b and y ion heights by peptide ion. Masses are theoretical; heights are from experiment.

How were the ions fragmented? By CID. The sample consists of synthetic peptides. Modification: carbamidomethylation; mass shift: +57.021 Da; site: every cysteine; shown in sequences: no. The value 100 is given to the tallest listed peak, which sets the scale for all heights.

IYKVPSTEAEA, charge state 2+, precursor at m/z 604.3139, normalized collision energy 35
219.098, 3.0 = y2; 277.155, 16.0 = b2; 290.135, 3.0 = y3; 405.250, 24.0 = b3
419.177, 4.0 = y4; 459.750, 3.0 = b8++; 495.269, 11.0 = b9++; 504.318, 70.0 = b4
520.225, 4.0 = y5; 547.772, 7.0 = y10++; 559.790, 100.0 = b10++; 688.403, 3.0 = b6
704.310, 80.0 = y7; 789.451, 6.0 = b7; 803.378, 52.0 = y8; 918.493, 11.0 = b8
931.473, 48.0 = y9; 989.530, 19.0 = b9; 1094.536, 5.0 = y10

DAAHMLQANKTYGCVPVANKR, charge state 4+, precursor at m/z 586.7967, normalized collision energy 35
175.119, 3.0 = y1; 187.071, 2.0 = b2; 209.132, 1.0 = y3++; 228.810, 1.0 = y6+++
244.651, 2.0 = y4++; 294.185, 1.0 = y5++; 303.214, 1.0 = y2; 342.711, 45.0 = y6++
384.179, 3.0 = b7++; 392.245, 2.0 = y7++; 395.167, 3.0 = b4; 417.257, 4.0 = y3
419.697, 4.0 = b8++; 448.884, 2.0 = b12+++; 464.919, 2.0 = y12+++; 467.891, 3.0 = b13+++
472.261, 3.0 = y8++; 476.719, 2.0 = b9++; 488.294, 27.0 = y4; 500.771, 12.0 = y9++
502.933, 5.0 = y13+++; 521.234, 6.0 = b14+++; 526.208, 6.0 = b5; 540.766, 17.0 = b10++
554.257, 7.0 = b15+++; 569.298, 12.0 = y15+++; 606.993, 4.0 = y16+++; 619.631, 3.0 = b17+++
632.827, 9.0 = y11++; 639.292, 11.0 = b6; 643.310, 3.0 = b18+++; 650.673, 11.0 = y17+++
672.822, 4.0 = b12++; 681.324, 2.0 = b19+++; 684.415, 100.0 = y6; 696.874, 25.0 = y12++
701.333, 15.0 = b13++; 720.038, 12.0 = y19+++; 724.023, 6.0 = b20+++; 743.717, 2.0 = y20+++
753.896, 3.0 = y13++; 767.350, 17.0 = b7; 781.348, 36.0 = b14++; 783.484, 2.0 = y7
789.414, 3.0 = y14++; 830.882, 15.0 = b15++; 838.388, 9.0 = b8; 909.986, 1.0 = y16++
952.431, 8.0 = b9

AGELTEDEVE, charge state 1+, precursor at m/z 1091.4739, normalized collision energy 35
472.240, 2.0 = b5; 601.283, 7.0 = b6; 620.241, 2.0 = y5; 716.310, 12.0 = b7
721.289, 4.0 = y6; 834.373, 3.0 = y7; 845.352, 30.0 = b8; 944.421, 100.0 = b9
963.415, 1.0 = y8

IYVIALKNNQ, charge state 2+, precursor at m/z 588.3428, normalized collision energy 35
261.119, 7.0 = y2; 277.155, 61.0 = b2; 375.162, 12.0 = y3; 376.223, 70.0 = b3
450.269, 13.0 = y8++; 458.287, 4.0 = b8++; 489.307, 45.0 = b4; 503.257, 88.0 = y4
515.308, 16.0 = b9++; 531.801, 10.0 = y9++; 560.344, 92.0 = b5; 616.341, 98.0 = y5
673.428, 81.0 = b6; 687.378, 100.0 = y6; 800.462, 87.0 = y7; 801.523, 53.0 = b7
899.531, 62.0 = y8; 915.566, 12.0 = b8; 1029.609, 29.0 = b9; 1062.594, 2.0 = y9

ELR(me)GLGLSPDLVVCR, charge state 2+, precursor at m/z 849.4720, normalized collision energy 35
335.150, 1.0 = y2; 413.251, 3.0 = b3; 420.751, 1.0 = b8++; 434.218, 2.0 = y3
470.272, 1.0 = b4; 526.790, 1.0 = b10++; 533.286, 3.0 = y4; 583.356, 3.0 = b5
646.370, 83.0 = y5; 682.401, 1.0 = b13++; 728.409, 4.0 = y13++; 753.462, 3.0 = b7
761.397, 2.0 = y6; 762.416, 1.0 = b14++; 784.951, 100.0 = y14++; 840.494, 85.0 = b8
858.450, 8.0 = y7; 945.482, 12.0 = y8; 1052.573, 67.0 = b10; 1058.566, 3.0 = y9
1115.588, 12.0 = y10; 1165.658, 3.0 = b11; 1228.672, 4.0 = y11; 1264.726, 7.0 = b12
1285.693, 15.0 = y12; 1363.794, 5.0 = b13; 1523.825, 3.0 = b14

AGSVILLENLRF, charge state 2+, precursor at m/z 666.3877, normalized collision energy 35
315.166, 2.0 = b4; 322.187, 7.0 = y2; 428.250, 6.0 = b5; 435.271, 3.0 = y3
541.334, 8.0 = b6; 549.314, 11.0 = y4; 583.848, 100.0 = b11++; 654.419, 7.0 = b7
678.357, 21.0 = y5; 783.461, 5.0 = b8; 791.441, 18.0 = y6; 897.504, 2.0 = b9
904.525, 16.0 = y7; 1010.588, 6.0 = b10; 1017.609, 7.0 = y8; 1166.689, 2.0 = b11

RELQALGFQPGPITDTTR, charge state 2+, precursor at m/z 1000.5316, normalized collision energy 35
286.151, 2.8 = b2; 377.214, 62.0 = y3; 399.235, 18.3 = b3; 479.254, 5.6 = y9++
492.241, 7.0 = y4; 522.285, 2.8 = b9++; 527.294, 7.0 = b4; 543.283, 2.8 = y10++
570.812, 4.2 = b10++; 593.289, 7.0 = y5; 598.331, 16.9 = b5; 599.322, 4.2 = b11++
645.328, 4.2 = y12++; 647.849, 2.8 = b12++; 701.870, 7.0 = y13++; 704.391, 4.2 = b13++
706.373, 7.0 = y6; 711.415, 15.5 = b6; 737.388, 5.6 = y14++; 768.436, 21.1 = b7
801.418, 2.8 = y15++; 803.426, 8.5 = y7; 812.428, 9.9 = b15++; 860.447, 7.0 = y8
862.952, 8.5 = b16++; 913.476, 9.9 = b17++; 915.505, 46.5 = b8; 922.481, 2.8 = y17++
957.500, 91.6 = y9; 1043.563, 69.0 = b9; 1085.559, 5.6 = y10; 1140.616, 2.8 = b10
1197.637, 14.1 = b11; 1232.627, 12.7 = y11; 1289.648, 23.9 = y12; 1294.690, 8.5 = b12
1402.733, 23.9 = y13; 1407.774, 5.6 = b13; 1473.770, 8.5 = y14; 1508.822, 9.9 = b14
1601.828, 2.8 = y15; 1623.849, 100.0 = b15; 1714.912, 14.1 = y16; 1724.897, 2.8 = b16
1825.944, 5.6 = b17; 1843.955, 8.5 = y17

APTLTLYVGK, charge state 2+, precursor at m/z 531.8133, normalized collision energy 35
169.097, 8.2 = b2; 204.134, 6.6 = y2; 270.145, 11.5 = b3; 303.203, 8.2 = y3
340.703, 3.3 = y6++; 383.229, 14.8 = b4; 397.245, 3.3 = y7++; 447.768, 16.4 = y8++
466.266, 41.0 = y4; 484.277, 11.5 = b5; 496.295, 88.5 = y9++; 579.350, 32.8 = y5
597.361, 13.1 = b6; 680.398, 100.0 = y6; 760.424, 6.6 = b7; 793.482, 36.1 = y7
859.492, 9.8 = b8; 894.529, 62.3 = y8; 916.514, 3.3 = b9; 991.582, 1.6 = y9

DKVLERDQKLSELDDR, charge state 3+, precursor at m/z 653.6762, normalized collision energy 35
244.129, 2.0 = b2; 290.146, 33.0 = y2; 343.198, 5.0 = b3; 405.173, 3.0 = y3
428.730, 2.0 = b7++; 456.282, 2.0 = b4; 488.259, 3.0 = y8++; 518.257, 7.0 = y4
552.288, 8.0 = y9++; 556.807, 17.0 = b9++; 585.324, 2.0 = b5; 609.802, 3.0 = y10++
613.349, 18.0 = b10++; 687.852, 9.0 = y11++; 721.386, 7.0 = b12++; 734.332, 26.0 = y6
741.425, 4.0 = b6; 752.374, 10.0 = y12++; 777.928, 12.0 = b13++; 808.916, 49.0 = y13++
835.441, 100.0 = b14++; 847.416, 18.0 = y7; 856.452, 27.0 = b7; 858.450, 55.0 = y14++
892.955, 18.0 = b15++; 984.511, 3.0 = b8; 1103.569, 1.0 = y9; 1112.606, 1.0 = b9

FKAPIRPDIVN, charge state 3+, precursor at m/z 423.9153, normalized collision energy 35
133.061, 5.0 = y1; 357.201, 1.0 = y6++; 519.808, 9.0 = b9++; 569.343, 100.0 = b10++

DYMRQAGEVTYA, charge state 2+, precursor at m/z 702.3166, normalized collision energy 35
253.118, 17.0 = y2; 354.166, 15.1 = y3; 453.234, 17.0 = y4; 525.737, 11.3 = b9++
566.239, 1.9 = b4; 576.261, 45.3 = b10++; 582.277, 3.8 = y5; 639.298, 20.8 = y6
644.803, 9.4 = y11++; 657.793, 100.0 = b11++; 694.298, 9.4 = b5; 765.335, 17.0 = b6
822.356, 3.8 = b7; 951.399, 37.7 = b8; 994.495, 1.9 = y9; 1050.467, 67.9 = b9
1151.515, 52.8 = b10

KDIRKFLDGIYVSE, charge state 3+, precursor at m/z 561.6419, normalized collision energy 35
235.092, 24.0 = y2; 334.161, 2.7 = y3; 357.213, 1.3 = b3; 497.224, 4.0 = y4
508.798, 4.0 = b8++; 513.314, 14.7 = b4; 593.851, 5.3 = b10++; 663.856, 2.7 = y11++
667.330, 2.7 = y6; 675.382, 16.0 = b11++; 720.398, 5.3 = y12++; 724.917, 100.0 = b12++
768.433, 61.3 = b13++; 777.912, 8.0 = y13++

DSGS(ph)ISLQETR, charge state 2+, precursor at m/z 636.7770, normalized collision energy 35
276.167, 14.0 = y2; 367.196, 1.0 = y6++; 405.209, 24.0 = y3; 423.738, 5.0 = y7++
427.086, 6.0 = b4; 507.237, 15.0 = y8++; 533.268, 49.0 = y4; 535.748, 11.0 = y9++
540.170, 5.0 = b5; 579.264, 65.0 = y10++; 627.202, 100.0 = b6; 646.352, 20.0 = y5
733.384, 93.0 = y6; 740.286, 6.0 = b7; 846.468, 21.0 = y7; 868.345, 4.0 = b8
997.387, 4.0 = b9; 1013.466, 1.0 = y8; 1070.488, 1.0 = y9; 1098.435, 3.0 = b10